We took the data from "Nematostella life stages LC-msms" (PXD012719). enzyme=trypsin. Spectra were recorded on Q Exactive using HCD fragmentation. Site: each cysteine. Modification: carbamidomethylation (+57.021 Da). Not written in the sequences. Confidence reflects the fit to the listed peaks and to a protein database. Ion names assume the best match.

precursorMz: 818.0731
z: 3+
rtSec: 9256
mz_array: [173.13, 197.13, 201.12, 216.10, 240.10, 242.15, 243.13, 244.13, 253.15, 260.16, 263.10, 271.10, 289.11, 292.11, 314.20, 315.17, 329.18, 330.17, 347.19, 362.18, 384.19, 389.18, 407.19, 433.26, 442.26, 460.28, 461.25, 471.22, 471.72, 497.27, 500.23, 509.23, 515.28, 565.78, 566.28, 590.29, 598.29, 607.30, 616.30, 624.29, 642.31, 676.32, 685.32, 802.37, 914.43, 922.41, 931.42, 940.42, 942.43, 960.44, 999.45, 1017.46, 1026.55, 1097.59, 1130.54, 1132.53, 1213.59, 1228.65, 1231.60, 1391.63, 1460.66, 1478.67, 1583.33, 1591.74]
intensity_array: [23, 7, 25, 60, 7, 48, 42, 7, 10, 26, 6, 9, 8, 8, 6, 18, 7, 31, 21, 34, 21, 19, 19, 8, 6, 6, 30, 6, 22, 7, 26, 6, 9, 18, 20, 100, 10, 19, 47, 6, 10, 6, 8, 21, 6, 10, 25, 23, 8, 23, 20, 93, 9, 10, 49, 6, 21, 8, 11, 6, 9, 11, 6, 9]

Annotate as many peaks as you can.
m/z 260.16: y2
m/z 347.19: y3
m/z 460.28: y4
m/z 362.18: b3
m/z 461.25: b4
m/z 590.29: b5
m/z 802.37: b7
m/z 960.44: b9
m/z 1017.46: b10
m/z 509.23: b10++
m/z 1130.54: b11
m/z 565.78: b11++
m/z 1231.60: b12
m/z 616.30: b12++
m/z 1391.63: b13
m/z 1478.67: b14
m/z 1591.74: b15
m/z 940.42: b18++
m/z 242.15: y2-H2O
m/z 243.13: y2-NH3
m/z 329.18: y3-H2O
m/z 330.17: y3-NH3
m/z 442.26: y4-H2O
m/z 942.43: b9-H2O
m/z 471.72: b9-H2O++
m/z 999.45: b10-H2O
m/z 500.23: b10-H2O++
m/z 1213.59: b12-H2O
m/z 607.30: b12-H2O++
m/z 1460.66: b14-H2O
m/z 931.42: b18-H2O++
m/z 197.13: a2
m/z 173.13: int(SL-CO)
m/z 201.12: int(SL)
m/z 216.10: int(SQ)
m/z 271.10: int(SNS-H2O)
m/z 289.11: int(SNS)
m/z 314.20: int(SIL)
m/z 315.17: int(LSN)
m/z 566.28: b11++ M+1

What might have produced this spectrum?
[Gln->pyro-Glu]-QLHVEPDGTGLTCSLSNSILSQL
Confidence: firm, 99%